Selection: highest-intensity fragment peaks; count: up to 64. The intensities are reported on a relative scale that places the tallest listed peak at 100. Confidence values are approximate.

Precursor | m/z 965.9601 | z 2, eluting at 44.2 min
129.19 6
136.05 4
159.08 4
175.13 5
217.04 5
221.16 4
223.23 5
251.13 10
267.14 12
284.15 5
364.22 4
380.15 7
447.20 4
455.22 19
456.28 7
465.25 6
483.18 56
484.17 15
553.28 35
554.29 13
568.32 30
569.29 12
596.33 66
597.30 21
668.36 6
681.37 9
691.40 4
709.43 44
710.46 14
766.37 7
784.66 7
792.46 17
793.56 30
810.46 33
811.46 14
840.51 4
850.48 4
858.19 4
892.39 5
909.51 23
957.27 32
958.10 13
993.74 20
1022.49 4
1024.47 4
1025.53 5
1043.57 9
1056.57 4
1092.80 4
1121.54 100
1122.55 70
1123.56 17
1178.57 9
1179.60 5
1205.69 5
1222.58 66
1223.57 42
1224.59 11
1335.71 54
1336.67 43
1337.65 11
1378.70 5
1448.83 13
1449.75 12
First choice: SEEHLLTPDQLDGTGYR (prob. 99%)
Mods: none | Molecular formula: C82H127N23O31 | Error: -0.6 ppm | Matched intensity: 82% | Protein's organism: Mus musculus | Residues whose order the peaks leave open: S1-E2, Q10-L11, G13-Y16
What each peak is:
136.05	imm(Y)
175.13	y1+
217.04	b2+
455.22	a4+
465.25	b4-H2O+
483.18	b4+
484.17	b4+ 13C
553.28	y5+
554.29	y5+ 13C
568.32	a5+
596.33	b5+
597.30	b5+ 13C
668.36	y6+
681.37	a6+
691.40	b6-H2O+
709.43	b6+
710.46	b6+ 13C
792.46	b7-H2O+
793.56	y14++
810.46	b7+
811.46	b7+ 13C
858.19	y15++
892.39	y8-NH3+
909.51	y8+
957.27	precursor-H2O++
1022.49	b9+
1024.47	y9+
1121.54	y10+
1122.55	y10+ 13C
1205.69	y11-NH3+
1222.58	y11+
1223.57	y11+ 13C
1335.71	y12+
1336.67	y12+ 13C
1378.70	b12+
1448.83	y13+
1449.75	y13+ 13C

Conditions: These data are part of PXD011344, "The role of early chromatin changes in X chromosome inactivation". Biological source: Mus musculus. Experimental condition: strain: TX1072 female embryonic stem cell line or derived clone; material: embryonic stem cell nuclear extract; extract: anti-FLAG immunoprecipitation, on-bead digest. The protein sample was treated with trypsin for digestion. MS2 spectra: HCD, acquired on Orbitrap Fusion. Low-resolution MS/MS; allow 0.5 m/z on fragment masses.